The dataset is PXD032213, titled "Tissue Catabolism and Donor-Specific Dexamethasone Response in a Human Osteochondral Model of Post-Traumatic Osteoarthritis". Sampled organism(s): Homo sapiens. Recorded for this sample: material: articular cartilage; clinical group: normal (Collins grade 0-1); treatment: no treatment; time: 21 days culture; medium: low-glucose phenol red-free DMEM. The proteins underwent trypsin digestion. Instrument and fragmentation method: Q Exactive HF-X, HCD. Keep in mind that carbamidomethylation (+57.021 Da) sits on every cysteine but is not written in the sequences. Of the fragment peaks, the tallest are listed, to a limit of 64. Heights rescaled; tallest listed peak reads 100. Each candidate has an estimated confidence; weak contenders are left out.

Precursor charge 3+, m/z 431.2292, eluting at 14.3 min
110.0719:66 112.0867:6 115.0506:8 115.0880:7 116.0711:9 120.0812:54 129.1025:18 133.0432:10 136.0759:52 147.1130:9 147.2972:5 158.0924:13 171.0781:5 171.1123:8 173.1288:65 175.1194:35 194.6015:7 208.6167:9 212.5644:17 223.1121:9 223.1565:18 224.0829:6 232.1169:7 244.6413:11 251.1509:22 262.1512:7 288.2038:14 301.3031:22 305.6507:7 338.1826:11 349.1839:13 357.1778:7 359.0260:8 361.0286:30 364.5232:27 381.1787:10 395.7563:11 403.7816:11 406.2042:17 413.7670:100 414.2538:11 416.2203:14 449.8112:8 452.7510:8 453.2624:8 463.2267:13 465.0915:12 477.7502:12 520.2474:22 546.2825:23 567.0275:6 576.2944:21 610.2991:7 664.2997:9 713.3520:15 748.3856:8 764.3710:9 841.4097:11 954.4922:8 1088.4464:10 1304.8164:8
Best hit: SLHLQHCQIR
Posterior probability: 99%
Elemental formula: C54H90N20O15S
Intensity explained: 34%
Bonds covered: 7 of 9
Protein's organism: Homo sapiens
Termini: one end was not made by the enzyme
Fragment assignments: y1 (175.1194); y2 (288.2038); y4 (576.2944); y5 (713.3520); y5++ (357.1778); y6 (841.4097); y7 (954.4922); y7++ (477.7502); y8++ (546.2825); y8+++ (364.5232); b3 (338.1826); y1-NH3 (158.0924); a2 (173.1288); imm(H) (110.0719); imm(R-NH3) (112.0867); imm(C(cam)) (133.0432)